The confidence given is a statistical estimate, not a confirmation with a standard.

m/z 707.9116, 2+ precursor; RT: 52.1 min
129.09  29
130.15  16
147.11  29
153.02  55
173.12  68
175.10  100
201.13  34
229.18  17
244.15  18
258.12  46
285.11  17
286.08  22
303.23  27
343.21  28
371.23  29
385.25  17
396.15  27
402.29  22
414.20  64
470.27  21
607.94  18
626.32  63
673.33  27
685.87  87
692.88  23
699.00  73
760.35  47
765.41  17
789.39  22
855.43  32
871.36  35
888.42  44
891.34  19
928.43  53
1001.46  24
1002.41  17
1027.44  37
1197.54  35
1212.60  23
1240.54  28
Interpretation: TVGLVYRPGSPLR [very strong]
Modified residues: none | Molecular formula: C64H107N19O17 | Calculated mass: 1413.8092 Da | Precursor error: -0.4 ppm | Matched intensity: 40% | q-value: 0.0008 | Neutral mass: 1413.809 Da
Fragment ions: 173.12 (a_2), 175.10 (y_1), 201.13 (b_2), 258.12 (b_3), 343.21 (a_4), 371.23 (b_4), 385.25 (y_3), 470.27 (b_5), 607.94 (y_11++), 626.32 (y_6), 699.00 (prec-H2O++), 765.41 (y_7-NH3), 789.39 (b_7), 1240.54 (b_12)

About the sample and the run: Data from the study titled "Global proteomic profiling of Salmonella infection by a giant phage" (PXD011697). The sample was prepared from Salmonella phage SPN3US. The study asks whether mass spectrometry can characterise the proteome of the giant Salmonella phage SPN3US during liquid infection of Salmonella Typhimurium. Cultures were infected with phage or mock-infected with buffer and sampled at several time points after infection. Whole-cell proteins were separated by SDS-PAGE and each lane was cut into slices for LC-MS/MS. Experimental condition: material: cells; medium: M9CA medium with glucose. Peptides were generated by digestion with trypsin. The mass spectrometer was Orbitrap Fusion Lumos. Fragment m/z values are accurate only to about 0.5.